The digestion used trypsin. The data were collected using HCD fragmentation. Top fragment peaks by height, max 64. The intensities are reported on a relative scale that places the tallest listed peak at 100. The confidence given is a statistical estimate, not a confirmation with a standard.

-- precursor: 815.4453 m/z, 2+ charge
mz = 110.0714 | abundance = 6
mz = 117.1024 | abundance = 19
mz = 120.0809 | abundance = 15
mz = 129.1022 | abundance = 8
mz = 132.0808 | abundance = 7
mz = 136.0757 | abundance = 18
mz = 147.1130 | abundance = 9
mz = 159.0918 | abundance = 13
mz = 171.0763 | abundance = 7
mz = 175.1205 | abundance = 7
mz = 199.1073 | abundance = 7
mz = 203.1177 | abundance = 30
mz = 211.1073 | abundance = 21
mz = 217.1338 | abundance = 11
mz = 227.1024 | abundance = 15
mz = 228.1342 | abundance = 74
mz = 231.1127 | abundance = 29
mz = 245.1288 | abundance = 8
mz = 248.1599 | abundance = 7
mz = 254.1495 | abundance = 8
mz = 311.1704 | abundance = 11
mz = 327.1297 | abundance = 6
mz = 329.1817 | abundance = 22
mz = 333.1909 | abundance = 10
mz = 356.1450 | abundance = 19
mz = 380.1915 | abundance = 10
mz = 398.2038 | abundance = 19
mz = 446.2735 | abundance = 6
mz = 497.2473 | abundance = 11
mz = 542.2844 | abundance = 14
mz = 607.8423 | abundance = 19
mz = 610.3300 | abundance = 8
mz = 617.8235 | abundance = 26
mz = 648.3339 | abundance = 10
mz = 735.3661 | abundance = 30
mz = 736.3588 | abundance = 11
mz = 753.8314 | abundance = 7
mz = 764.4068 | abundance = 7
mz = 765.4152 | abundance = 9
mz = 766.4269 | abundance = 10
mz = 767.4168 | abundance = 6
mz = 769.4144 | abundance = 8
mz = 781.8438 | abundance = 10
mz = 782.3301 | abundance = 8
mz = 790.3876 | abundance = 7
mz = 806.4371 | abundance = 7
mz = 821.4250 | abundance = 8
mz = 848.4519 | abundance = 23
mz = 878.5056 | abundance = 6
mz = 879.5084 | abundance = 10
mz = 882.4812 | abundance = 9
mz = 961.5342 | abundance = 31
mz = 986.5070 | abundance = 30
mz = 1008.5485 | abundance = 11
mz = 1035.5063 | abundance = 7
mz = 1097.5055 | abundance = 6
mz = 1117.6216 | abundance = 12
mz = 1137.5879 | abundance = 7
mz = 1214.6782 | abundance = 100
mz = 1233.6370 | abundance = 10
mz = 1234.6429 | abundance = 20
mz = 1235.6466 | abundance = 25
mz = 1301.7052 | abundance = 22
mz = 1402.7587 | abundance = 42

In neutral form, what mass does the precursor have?
Using (m/z − 1.00728) × 2, the mass is 1628.876 Da.

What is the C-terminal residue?
Lysine (K)

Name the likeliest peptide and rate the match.
VQTSPGVLLSSDLWK
Confidence in the match: confident, 99%

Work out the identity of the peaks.
129.10: y1-H2O | 147.11: y1 | 159.09: imm(W) | 211.11: b2-NH3 | 228.13: b2 | 254.15: int. PGV | 311.17: b3-H2O | 329.18: b3 | 333.19: y2 | 398.20: b4-H2O | 446.27: y3 | 607.84: y11 2+ | 648.33: y5 | 735.37: y6 | 765.42: b8-NH3 | 806.44: p-H2O 2+ | 848.45: y7 | 878.51: b9-NH3 | 961.53: y8 | 1117.62: y10 | 1214.68: y11 | 1301.71: y12 | 1402.76: y13